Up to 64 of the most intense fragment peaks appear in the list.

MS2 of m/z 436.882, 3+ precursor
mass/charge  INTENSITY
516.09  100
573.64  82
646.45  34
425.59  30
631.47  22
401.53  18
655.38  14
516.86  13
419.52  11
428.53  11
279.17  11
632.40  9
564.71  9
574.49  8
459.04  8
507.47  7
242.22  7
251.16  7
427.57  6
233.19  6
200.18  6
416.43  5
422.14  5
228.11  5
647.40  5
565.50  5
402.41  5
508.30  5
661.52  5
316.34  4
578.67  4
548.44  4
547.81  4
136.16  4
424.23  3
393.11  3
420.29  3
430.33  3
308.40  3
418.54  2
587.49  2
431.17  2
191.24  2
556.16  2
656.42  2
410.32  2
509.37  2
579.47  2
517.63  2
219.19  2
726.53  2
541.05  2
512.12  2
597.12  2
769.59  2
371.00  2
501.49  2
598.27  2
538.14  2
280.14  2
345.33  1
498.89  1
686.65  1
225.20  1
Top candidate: YDNDWNVVKR, confident, 99%
Matched intensity: 43%
Cleavages seen: 5 of 9
Order taken from the database: N6-R10
Peak identities:
y5++ 308.40
y6++ 401.53
y7++ 459.04
y8++ 516.09
y9++ 573.64
b2 279.17
b3 393.11
y9-H2O++ or y9-NH3++ 564.71

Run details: Source organism: Selaginella moellendorffii. Experimental condition: run type: fraction series; material: green tissue; extract: native protein extract, size exclusion chromatography; fraction: SEC fraction 26. The protease used was trypsin. The measurements were made on Orbitrap Fusion Lumos. MS2 resolution: low (0.5 m/z tolerance).